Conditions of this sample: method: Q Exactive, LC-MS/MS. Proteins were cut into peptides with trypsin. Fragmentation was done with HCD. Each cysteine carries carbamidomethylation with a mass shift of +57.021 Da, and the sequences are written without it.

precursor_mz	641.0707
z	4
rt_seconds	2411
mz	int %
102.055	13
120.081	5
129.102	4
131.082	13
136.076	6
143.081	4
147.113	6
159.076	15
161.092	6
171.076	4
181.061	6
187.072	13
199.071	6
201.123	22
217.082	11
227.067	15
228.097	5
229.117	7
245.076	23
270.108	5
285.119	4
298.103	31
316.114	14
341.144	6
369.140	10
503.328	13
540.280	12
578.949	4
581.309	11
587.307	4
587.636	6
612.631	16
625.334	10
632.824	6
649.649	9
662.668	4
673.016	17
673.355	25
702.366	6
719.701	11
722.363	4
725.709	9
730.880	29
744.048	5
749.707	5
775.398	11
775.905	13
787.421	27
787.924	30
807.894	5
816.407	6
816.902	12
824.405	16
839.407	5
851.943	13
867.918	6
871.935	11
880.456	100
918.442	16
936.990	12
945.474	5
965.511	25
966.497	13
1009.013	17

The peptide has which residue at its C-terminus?
K = lysine.

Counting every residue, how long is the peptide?
Length: 24 residues.

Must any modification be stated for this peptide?
No, none to report.

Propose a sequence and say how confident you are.
EDAAGTSGLGELNSREQTNQSLRK
Est. probability: 99%
Competing matches: nothing close

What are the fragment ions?
102.055 → a1
129.102 → y1-H2O
131.082 → internal GT-CO
143.081 → internal AA
147.113 → y1
159.076 → internal GT
187.072 → internal DA
201.123 → internal SL
217.082 → a2
227.067 → b2-H2O
245.076 → b2
298.103 → b3-H2O
316.114 → b3
369.140 → b4-H2O
503.328 → y4
587.307 → y15^3+
673.016 → y18^3+
673.355 → y18^3+ M+1
722.363 → y12-NH3^2+
725.709 → y20^3+
730.880 → y12^2+
787.421 → y13^2+
787.924 → y13^2+ M+1
851.943 → y14^2+
871.935 → y15-NH3^2+
880.456 → y15^2+
936.990 → y16^2+
965.511 → y17^2+
1009.013 → y18^2+